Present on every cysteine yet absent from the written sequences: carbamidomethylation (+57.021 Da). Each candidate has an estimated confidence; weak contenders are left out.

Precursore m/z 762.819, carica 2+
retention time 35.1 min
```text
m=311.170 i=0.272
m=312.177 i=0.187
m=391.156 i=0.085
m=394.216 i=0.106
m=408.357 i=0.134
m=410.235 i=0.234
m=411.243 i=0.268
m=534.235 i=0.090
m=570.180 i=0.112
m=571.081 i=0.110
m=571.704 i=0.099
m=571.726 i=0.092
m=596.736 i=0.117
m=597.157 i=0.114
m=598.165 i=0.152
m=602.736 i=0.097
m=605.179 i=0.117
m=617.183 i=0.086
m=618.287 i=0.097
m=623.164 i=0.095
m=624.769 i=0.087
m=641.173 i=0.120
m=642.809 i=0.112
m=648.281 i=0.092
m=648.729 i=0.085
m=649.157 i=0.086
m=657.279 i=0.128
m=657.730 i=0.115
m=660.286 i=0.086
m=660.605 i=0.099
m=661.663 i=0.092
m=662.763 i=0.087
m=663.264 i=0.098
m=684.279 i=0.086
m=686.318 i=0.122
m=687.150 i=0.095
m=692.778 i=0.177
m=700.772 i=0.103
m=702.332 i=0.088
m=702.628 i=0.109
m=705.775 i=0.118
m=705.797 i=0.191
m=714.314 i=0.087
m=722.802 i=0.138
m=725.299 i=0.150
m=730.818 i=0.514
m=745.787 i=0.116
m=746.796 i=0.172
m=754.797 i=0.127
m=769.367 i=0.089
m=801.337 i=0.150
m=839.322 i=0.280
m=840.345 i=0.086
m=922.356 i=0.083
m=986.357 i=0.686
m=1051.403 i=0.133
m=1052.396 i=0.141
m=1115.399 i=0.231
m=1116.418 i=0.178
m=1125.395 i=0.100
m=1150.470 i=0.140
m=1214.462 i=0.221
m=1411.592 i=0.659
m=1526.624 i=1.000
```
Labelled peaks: 311.170 -> b3, 410.235 -> b4, 534.235 -> y4-H2O, 657.279 -> y11 2+, 686.318 -> b6, 705.797 -> y12 2+, 730.818 -> p-CH4SO 2+, 801.337 -> b7, 839.322 -> y7, 840.345 -> b8-H2O, 922.356 -> y8-CH4SO, 986.357 -> y8, 1051.403 -> y9-CH4SO, 1115.399 -> y9, 1150.470 -> y10-CH4SO, 1214.462 -> y10
Candidates, best first:
#1 NPVVEM[+15.9949]DGDEM[+15.9949]TR - 99%
Mods: oxidation on M6 and oxidation on M11
Calculated mass: 1523.6232 Da
Bonds covered: 7 of 12
Protein: Probable isocitrate dehydrogenase [NADP], mitochondrial (idp1, O14254)
Residues whose order the peaks leave open: G8-R13

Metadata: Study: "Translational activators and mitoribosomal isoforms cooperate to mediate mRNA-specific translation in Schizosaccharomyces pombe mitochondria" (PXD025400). The sample was obtained from Schizosaccharomyces pombe 927. Sample details: material: mitochondria; extract: anti-cMyc immunoprecipitate. The protein sample was treated with trypsin for digestion. These spectra were measured on timsTOF Pro.